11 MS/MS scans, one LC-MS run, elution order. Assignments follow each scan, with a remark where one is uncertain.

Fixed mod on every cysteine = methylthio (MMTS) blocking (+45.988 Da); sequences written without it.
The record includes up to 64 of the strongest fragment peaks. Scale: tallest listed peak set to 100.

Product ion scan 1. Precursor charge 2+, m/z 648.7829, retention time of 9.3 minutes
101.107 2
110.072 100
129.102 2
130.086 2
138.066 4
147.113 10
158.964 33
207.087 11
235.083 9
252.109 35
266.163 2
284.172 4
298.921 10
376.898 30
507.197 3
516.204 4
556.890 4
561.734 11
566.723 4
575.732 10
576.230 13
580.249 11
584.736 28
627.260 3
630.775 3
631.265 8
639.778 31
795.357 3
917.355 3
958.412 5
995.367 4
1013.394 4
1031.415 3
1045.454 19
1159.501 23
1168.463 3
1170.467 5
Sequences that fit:
1. HNEIHYKCGK, carrying a sodium ion in place of a proton (+21.982 Da) at an undetermined site [0.40]
2. something unlisted [0.60]
Assignments:
ion	m/z
y1	147.113
y8	1045.454
y9	1159.501
y9^2	580.249
b2	252.109
b9^2	575.732
y1-18	129.102
y1-17	130.086
y5-17	627.260
b2-17	235.083
b9-18^2	566.723
prec-18^2	639.778
K immonium	101.107
H immonium	110.072
b9^2 isotope	576.230

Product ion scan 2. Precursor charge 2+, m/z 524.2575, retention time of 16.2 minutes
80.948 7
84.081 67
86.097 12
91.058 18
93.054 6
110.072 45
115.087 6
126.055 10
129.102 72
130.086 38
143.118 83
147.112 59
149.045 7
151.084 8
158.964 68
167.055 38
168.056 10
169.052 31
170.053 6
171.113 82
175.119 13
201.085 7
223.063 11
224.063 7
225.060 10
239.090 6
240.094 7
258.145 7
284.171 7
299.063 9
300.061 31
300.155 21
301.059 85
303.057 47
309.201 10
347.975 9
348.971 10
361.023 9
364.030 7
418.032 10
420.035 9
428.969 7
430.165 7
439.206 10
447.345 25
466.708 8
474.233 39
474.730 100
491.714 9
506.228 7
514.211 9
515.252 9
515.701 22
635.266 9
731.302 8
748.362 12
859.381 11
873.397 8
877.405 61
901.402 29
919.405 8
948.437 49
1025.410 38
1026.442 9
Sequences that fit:
1. VAEIEHAEK + a sodium ion in place of a proton (+21.982 Da) (site open) [0.90]
Assignments:
ion	m/z
y1	147.112
y4	506.228
y5	635.266
y6	748.362
y7	877.405
y7^2	439.206
y8	948.437
y8^2	474.730
b2	171.113
b3	300.155
b8	901.402
y1-18	129.102
y1-17	130.086
y7-18	859.381
a2	143.118
prec-18^2	515.252
internal-AE	201.085
K-17 immonium	84.081
L/I immonium	86.097
H immonium	110.072

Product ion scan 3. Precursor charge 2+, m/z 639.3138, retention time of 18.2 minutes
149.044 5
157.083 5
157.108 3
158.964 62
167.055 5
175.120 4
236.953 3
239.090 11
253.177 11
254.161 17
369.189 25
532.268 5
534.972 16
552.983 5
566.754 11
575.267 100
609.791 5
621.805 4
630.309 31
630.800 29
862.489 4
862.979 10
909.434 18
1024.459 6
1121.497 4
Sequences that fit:
1. RPDQQLQGEGK and a sodium ion in place of a proton (+21.982 Da), position not fixed by the fragments [0.25]
2. something unlisted [0.75]
Assignments:
ion	m/z
y8	909.434
y9	1024.459
y10	1121.497
b2	254.161
b3	369.189
prec-18^2	630.309
prec-17^2	630.800

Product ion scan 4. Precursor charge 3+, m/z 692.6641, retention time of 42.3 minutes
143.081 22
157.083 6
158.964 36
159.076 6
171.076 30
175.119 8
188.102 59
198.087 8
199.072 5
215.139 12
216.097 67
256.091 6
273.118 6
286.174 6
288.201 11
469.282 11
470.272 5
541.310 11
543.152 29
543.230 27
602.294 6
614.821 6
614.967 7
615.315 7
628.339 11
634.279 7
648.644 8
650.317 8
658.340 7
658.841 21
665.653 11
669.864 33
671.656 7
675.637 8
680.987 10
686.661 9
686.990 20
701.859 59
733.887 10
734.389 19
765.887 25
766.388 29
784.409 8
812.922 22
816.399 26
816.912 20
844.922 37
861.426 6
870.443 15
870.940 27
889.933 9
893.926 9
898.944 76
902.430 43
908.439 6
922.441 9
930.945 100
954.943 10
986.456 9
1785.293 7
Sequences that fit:
1. NTGN[Deamidated]GTQSSM[Oxidation]GSPLTRPTPR [0.40]
2. something unlisted [0.60]
Assignments:
ion	m/z
y1	175.119
y4	470.272
y8^2	469.282
y10^2	541.310
y11^2	614.821
y12^2	658.340
y13^2	701.859
y14^2	765.887
y16^2	844.922
y17^2	902.430
y18^2	930.945
b2	216.097
b3	273.118
y14-64^2	733.887
y16-64^2	812.922
y17-17^2	893.926
y18-64^2	898.944
y18-17^2	922.441
b2-18	198.087
b2-17	199.072
b3-17	256.091
a2	188.102
prec-18^3	686.661
prec-17^3	686.990
internal-TG	159.076
internal-LT	215.139
y14^2 isotope	766.388

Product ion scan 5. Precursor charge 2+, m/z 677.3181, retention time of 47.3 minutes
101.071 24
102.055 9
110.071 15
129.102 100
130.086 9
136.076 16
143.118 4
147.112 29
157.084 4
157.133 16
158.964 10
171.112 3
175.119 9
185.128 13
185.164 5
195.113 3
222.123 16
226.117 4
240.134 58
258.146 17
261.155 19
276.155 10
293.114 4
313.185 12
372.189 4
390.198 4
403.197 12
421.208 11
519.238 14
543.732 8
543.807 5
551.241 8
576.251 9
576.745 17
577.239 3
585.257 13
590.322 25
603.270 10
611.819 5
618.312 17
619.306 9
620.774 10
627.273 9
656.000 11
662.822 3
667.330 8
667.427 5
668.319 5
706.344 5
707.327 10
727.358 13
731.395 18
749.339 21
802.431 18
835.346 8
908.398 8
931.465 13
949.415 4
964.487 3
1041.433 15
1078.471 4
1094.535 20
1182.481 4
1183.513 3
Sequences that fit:
1. LAQYEPPQEEK with a sodium ion in place of a proton (+21.982 Da) (unlocalised) [0.90]
Assignments:
ion	m/z
y1	147.112
y2	276.155
y6	727.358
y8	1041.433
y9^2	585.257
y10^2	620.774
b2	185.128
b3	313.185
b5	627.273
b9	1078.471
y1-18	129.102
y1-17	130.086
y2-18	258.146
y9-18^2	576.251
y9-17^2	576.745
a2	157.133
prec-18^2	668.319
Q immonium	101.071
E immonium	102.055
Y immonium	136.076

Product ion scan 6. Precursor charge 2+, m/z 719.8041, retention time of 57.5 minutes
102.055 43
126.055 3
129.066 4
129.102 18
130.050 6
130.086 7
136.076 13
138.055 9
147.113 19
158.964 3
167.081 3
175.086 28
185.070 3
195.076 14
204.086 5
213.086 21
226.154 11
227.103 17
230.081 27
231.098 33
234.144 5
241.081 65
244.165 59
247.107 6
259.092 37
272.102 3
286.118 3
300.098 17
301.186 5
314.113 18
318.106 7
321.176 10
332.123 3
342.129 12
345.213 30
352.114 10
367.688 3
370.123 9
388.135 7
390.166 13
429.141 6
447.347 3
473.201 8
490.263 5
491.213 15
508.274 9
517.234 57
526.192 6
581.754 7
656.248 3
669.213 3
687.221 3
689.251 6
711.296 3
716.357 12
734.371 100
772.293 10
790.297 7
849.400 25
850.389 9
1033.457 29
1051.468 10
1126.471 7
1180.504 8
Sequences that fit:
1. EEEW[Oxidation]DPEYTPK [0.90]
Mass error: +0.0 ppm
Explained intensity: 76%
Assignments:
ion	m/z
y1	147.113
y2	244.165
y3	345.213
y4	508.274
y6	734.371
y6^2	367.688
y7	849.400
y8	1051.468
y9	1180.504
b2	259.092
b3	388.135
y1-18	129.102
y1-17	130.086
y2-18	226.154
y4-18	490.263
y6-18	716.357
y8-18	1033.457
y8-18^2	517.234
y9-18^2	581.754
b2-18	241.081
b3-18	370.123
b5-18	687.221
a1	102.055
a2	231.098
prec-17^2	711.296
internal-DP	213.086
internal-PE	227.103
internal-EW[Oxidation]-18	314.113
internal-W[Oxidation]D	318.106
internal-EW[Oxidation]	332.123
internal-DPE	342.129
internal-PEY	390.166
internal-PEYT	491.213
Y immonium	136.076

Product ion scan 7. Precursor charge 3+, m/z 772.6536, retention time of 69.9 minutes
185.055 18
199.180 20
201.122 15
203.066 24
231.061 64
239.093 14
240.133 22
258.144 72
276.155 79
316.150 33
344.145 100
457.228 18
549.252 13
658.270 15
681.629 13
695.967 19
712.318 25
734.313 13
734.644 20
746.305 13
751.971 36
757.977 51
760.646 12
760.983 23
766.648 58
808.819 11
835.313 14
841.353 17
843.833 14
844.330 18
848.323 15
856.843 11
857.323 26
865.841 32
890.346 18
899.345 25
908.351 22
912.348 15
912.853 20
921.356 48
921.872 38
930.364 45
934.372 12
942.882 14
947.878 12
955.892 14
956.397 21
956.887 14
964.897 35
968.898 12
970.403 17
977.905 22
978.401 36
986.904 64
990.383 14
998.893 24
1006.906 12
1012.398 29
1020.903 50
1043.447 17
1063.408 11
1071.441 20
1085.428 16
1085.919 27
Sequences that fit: unassigned

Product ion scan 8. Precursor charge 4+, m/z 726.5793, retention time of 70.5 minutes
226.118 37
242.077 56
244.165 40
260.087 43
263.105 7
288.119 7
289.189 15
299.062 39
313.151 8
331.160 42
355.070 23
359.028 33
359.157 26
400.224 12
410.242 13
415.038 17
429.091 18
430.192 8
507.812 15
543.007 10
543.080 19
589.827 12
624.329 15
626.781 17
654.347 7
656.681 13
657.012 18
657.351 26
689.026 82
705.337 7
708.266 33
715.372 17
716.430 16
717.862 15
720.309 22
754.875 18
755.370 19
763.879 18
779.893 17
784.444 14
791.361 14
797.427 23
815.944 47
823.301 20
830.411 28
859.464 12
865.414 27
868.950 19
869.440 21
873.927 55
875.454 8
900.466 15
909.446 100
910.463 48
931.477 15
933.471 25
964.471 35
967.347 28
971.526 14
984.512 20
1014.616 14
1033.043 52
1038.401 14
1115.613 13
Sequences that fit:
1. VTQQEKT[Phospho]PPPRPSPLEAGSDGCEEPK [0.45]
2. VTQQEKTPPPRPS[Phospho]PLEAGSDGCEEPK [0.30]
3. VT[Phospho]QQEKTPPPRPSPLEAGSDGCEEPK [0.10]
4. something unlisted [0.15]
Positional isomers that this scan does not fully resolve.
Assignments for the first candidate:
ion	m/z
y2	244.165
y6	708.266
y7	823.301
y9	967.347
y10	1038.401
b13^2	763.879
b15^2	868.950
b16^2	933.471
b7-98	797.427
b13-18^2	754.875
b13-17^2	755.370

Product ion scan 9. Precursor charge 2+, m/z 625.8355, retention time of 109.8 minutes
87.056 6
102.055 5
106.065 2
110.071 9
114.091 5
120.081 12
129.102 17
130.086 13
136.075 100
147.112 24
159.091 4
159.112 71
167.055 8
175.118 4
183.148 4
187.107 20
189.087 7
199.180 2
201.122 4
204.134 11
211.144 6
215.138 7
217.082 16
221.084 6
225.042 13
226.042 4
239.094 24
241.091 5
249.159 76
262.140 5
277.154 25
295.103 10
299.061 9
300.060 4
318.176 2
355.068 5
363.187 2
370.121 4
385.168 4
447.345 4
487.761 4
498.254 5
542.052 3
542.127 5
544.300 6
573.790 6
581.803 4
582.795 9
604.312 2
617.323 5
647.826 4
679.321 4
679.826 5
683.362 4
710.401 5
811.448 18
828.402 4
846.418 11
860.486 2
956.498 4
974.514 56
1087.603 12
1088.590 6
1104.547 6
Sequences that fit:
1. YLYTLVITDK with a sodium ion in place of a proton (+21.982 Da); the site is not settled [0.90]
Assignments:
ion	m/z
y1	147.112
y3	385.168
y4	498.254
y6	710.401
y7	811.448
y8	974.514
y8^2	487.761
y9	1087.603
y9^2	544.300
b2	277.154
b9	1104.547
y1-18	129.102
y1-17	130.086
y8-18	956.498
a2	249.159
prec-17^2	617.323
internal-TL	215.138
Y immonium	136.075

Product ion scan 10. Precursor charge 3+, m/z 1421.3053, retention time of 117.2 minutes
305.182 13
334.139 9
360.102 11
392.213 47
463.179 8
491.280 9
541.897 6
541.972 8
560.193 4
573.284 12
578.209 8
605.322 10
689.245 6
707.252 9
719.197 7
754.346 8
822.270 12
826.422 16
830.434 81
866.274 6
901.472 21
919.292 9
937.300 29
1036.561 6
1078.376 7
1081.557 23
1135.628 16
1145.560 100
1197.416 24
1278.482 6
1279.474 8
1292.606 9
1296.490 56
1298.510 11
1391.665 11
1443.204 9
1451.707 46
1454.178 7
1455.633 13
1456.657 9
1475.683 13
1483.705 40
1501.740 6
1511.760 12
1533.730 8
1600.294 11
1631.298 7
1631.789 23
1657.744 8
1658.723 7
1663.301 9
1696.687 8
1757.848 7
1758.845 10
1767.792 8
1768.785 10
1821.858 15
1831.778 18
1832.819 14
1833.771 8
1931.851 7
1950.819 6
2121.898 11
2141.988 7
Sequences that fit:
1. AFDEDEDDPYVPM[Oxidation]RPGVATPLVSSSDYMPM[Dioxidation]APQNVSASK [0.35]
2. AFDEDEDDPYVPM[Oxidation]RPGVATPLVSSSDYM[Dioxidation]PMAPQNVSASK [0.30]
3. AFDEDEDDPYVPMRPGVATPLVSSSDYM[Dioxidation]PM[Oxidation]APQNVSASK [0.20]
4. AFDEDEDDPYVPMRP[Oxidation]GVATPLVSSSDYM[Dioxidation]PMAPQNVSASK [0.05]
5. something unlisted [0.10]
Positional isomers that this scan does not fully resolve.
Assignments for the first candidate:
ion	m/z
y3	305.182
y4	392.213
y5	491.280
y6	605.322
y8	830.434
y9	901.472
y12	1292.606
y17	1831.778
y28^2	1483.705
y31^2	1663.301
b3	334.139
b4	463.179
b5	578.209
b6	707.252
b7	822.270
b8	937.300
b10	1197.416
b11	1296.490
b14	1696.687
b19	2121.898
y28-64^2	1451.707
y31-64^2	1631.298
b5-18	560.193
b6-18	689.245
b8-18	919.292
b11-18	1278.482
internal-DED	360.102
y31-64^2 isotope	1631.789

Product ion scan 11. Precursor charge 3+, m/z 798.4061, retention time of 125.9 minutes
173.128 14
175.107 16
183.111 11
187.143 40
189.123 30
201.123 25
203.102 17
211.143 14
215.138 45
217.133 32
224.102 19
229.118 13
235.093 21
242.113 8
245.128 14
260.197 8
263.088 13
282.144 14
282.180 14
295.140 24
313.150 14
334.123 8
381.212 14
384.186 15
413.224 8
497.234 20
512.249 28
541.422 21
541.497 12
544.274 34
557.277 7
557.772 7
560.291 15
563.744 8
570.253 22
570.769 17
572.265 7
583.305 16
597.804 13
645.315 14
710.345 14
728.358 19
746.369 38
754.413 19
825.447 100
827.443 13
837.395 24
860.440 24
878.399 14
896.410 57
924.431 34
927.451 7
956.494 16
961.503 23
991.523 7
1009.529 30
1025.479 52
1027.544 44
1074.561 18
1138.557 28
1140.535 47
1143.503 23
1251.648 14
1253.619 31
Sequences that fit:
1. CIAVHPTQPFILTSSDDM[Oxidation]LIK selected as M+2 [0.90]
Explained intensity: 35%
Assignments:
ion	m/z
y2	260.197
y3^2	187.143
y7	837.395
y8	924.431
y9	1025.479
y10	1138.557
y11	1251.648
b2	263.088
b3	334.123
b5	570.253
b8	896.410
b9^2	497.234
b10	1140.535
b10^2	570.769
b11	1253.619
y8-64	860.440
y10-64	1074.561
b8-18	878.399
a2	235.093

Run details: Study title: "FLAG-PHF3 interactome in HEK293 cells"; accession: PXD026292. Species of origin: Homo sapiens. Conditions of this sample: strain: HEK293T; material: cells (anti-FLAG immunoprecipitate); time: 48 h after transfection; extract: glycine eluate, trypsin digest. The sample was digested using trypsin. The fragmentation method was HCD, and the measurements were made on Q Exactive.